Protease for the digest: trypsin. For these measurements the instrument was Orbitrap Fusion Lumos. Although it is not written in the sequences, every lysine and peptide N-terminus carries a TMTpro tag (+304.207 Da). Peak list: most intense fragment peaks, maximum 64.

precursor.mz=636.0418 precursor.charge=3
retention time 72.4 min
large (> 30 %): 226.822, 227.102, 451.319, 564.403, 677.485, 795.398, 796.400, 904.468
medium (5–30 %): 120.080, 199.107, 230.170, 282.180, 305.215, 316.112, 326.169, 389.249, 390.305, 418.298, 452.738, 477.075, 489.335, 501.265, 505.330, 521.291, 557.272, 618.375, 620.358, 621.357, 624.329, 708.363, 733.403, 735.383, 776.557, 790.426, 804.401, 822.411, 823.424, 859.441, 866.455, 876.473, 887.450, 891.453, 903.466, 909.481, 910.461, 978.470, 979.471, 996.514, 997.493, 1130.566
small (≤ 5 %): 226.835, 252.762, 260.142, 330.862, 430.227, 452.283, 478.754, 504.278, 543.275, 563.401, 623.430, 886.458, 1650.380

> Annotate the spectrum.
451.319 -> y1 | 564.403 -> y2 | 677.485 -> y3 | 776.557 -> y4 | 418.298 -> b1 | 489.335 -> b2 | 618.375 -> b3 | 733.403 -> b4 | 790.426 -> b5 | 1130.566 -> b8 | 390.305 -> a1 | 316.112 -> int(AED) | 305.215 -> whole tag

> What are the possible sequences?
IAEDGDPQVLIK, very strong
Likely interfering peptide: LSDDSSSLSGFDLTR, 3+, precursor 635.32. Ions: 389.249 -> y3 | 504.278 -> y4 | 505.330 -> b2 | 620.358 -> b3 | 708.363 -> y6 | 735.383 -> b4 | 795.398 -> y7 | 822.411 -> b5